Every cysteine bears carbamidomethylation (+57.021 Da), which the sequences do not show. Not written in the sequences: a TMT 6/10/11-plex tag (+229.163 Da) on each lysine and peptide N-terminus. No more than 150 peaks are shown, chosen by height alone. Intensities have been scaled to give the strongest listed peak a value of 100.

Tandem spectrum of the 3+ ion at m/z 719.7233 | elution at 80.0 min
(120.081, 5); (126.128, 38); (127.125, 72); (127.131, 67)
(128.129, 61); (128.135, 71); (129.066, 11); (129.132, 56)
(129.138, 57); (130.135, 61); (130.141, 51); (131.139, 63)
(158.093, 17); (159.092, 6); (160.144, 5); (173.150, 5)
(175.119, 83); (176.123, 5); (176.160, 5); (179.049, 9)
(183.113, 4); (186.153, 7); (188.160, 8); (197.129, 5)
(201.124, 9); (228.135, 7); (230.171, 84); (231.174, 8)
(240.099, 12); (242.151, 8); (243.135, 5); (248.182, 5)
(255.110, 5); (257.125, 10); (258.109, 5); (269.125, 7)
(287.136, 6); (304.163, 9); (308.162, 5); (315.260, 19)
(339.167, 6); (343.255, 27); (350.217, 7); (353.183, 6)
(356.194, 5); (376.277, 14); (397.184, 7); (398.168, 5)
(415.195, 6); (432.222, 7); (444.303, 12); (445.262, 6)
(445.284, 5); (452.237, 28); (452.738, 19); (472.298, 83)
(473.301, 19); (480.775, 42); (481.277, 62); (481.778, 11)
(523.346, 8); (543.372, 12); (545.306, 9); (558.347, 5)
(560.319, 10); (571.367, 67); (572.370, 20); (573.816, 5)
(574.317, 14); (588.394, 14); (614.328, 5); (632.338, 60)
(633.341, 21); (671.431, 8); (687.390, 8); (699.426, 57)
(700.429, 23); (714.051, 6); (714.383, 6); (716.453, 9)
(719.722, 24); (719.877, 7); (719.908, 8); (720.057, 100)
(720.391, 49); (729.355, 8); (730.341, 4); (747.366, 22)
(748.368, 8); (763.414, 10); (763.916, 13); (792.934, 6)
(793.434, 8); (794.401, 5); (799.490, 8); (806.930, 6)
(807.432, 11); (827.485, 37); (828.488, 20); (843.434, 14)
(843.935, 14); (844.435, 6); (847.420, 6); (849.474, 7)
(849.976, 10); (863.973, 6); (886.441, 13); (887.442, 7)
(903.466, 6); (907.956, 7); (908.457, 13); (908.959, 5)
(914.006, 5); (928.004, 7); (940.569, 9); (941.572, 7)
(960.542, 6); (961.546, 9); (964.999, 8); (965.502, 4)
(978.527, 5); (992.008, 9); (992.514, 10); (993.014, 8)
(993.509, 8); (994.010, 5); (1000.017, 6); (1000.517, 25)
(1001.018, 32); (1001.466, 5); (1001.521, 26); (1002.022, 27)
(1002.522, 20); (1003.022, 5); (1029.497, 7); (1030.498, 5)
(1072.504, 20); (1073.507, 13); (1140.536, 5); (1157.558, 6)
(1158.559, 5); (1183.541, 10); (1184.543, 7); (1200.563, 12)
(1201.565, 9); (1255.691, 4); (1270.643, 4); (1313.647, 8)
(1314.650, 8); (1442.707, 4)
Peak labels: y1 175.119, y2 304.163, y3 432.222, y4 545.306, y5 632.338, y6 747.366, y7 903.466, y7^2+ 452.237, y14^2+ 843.434, y15^2+ 907.956, b1 343.255, b2 472.298, b3 571.367, b4 699.426, b5 827.485, b6 940.569, b11^2+ 763.414, b12^2+ 806.930, y1-NH3 158.093, y2-NH3 287.136, y3-NH3 415.195, y5-H2O 614.328, y5-NH3^2+ 308.162, y6-H2O 729.355, y6-NH3 730.341, y7-NH3 886.441, y8-NH3 1001.466, y9-NH3 1072.504, y10-NH3 1200.563, y11-NH3 1313.647, a1 315.260, a2 444.303, a3 543.372, a4 671.431, a5 799.490, precursor-NH3^3+ 714.051, precursor^3+ 719.722, internal SL-H2O 183.113, internal SL 201.124, internal VQ 228.135, internal QE-H2O 240.099, internal QL 242.151, internal QQ 257.125, internal QE 258.109, internal VQQ 356.194, tag ion 230.171, reporter 126.128, reporter 127.125, reporter 127.131, reporter 128.129, reporter 128.135, reporter 129.132, reporter 129.138, reporter 130.135, reporter 130.141, reporter 131.139, y1 isotope 176.123, tag ion isotope 231.174, y7^2+ isotope 452.738, b2 isotope 473.301, b3 isotope 572.370, y5 isotope 633.341, b4 isotope 700.429, precursor-NH3^3+ isotope 714.383, y6 isotope 748.368, b11^2+ isotope 763.916, b5 isotope 828.488, y14^2+ isotope 843.935, y14^2+ 2nd isotope 844.435, y7-NH3 isotope 887.442, y15^2+ isotope 908.457, y15^2+ 2nd isotope 908.959, b6 isotope 941.572, y9-NH3 isotope 1073.507, y10-NH3 isotope 1201.565, y11-NH3 isotope 1314.650
Leading candidate: LEVQQLQADRDSLQER (confidence 99%)
Modified residues: only the fixed ones
Chemical formula: C87[13C]4H154N27[15N]O32
Calculated mass: 2156.1388 Da
Matched intensity: 67%
Source protein: Nestin (Nes, Q6P5H2)
Taxon: Mus musculus
Neutral mass: 2156.148 Da
Order taken from the database: Q7-D9

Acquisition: Sample: Mus musculus. enzyme=trypsin. Recorded on Orbitrap Fusion Lumos.